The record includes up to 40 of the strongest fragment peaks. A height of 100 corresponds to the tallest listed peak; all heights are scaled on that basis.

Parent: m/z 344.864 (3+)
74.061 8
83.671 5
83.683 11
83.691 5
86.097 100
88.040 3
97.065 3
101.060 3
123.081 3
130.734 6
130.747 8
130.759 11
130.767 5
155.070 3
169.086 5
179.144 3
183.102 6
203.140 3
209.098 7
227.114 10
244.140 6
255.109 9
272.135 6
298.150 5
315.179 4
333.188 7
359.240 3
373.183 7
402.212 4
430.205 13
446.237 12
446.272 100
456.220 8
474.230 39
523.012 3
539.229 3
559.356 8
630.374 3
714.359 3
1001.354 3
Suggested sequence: DRTTISRAL (prob. 99%)
Molecular formula: C42H77N15O15; Calculated mass: 1031.5724 Da; Matched intensity: 70%; Species: Homo sapiens; Precursor neutral mass: 1031.570 Da; Order not shown by the fragments: D1-R2, A8-L9
Labelled peaks: 203.140: y2, 359.240: y3, 446.272: y4, 559.356: y5, 272.135: b2, 373.183: b3, 474.230: b4, 255.109: b2-17, 456.220: b4-18, 88.040: a1, 244.140: a2, 446.237: a4, 315.179: int(SRA), 74.061: imm. T, 86.097: imm. L/I

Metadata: Species: Homo sapiens. The sample: material: leukemic blasts; clinical group: acute myeloid leukemia; extract: MHC class I peptides. A protease was not used on the sample before the peptides were measured. Measured on Q Exactive HF.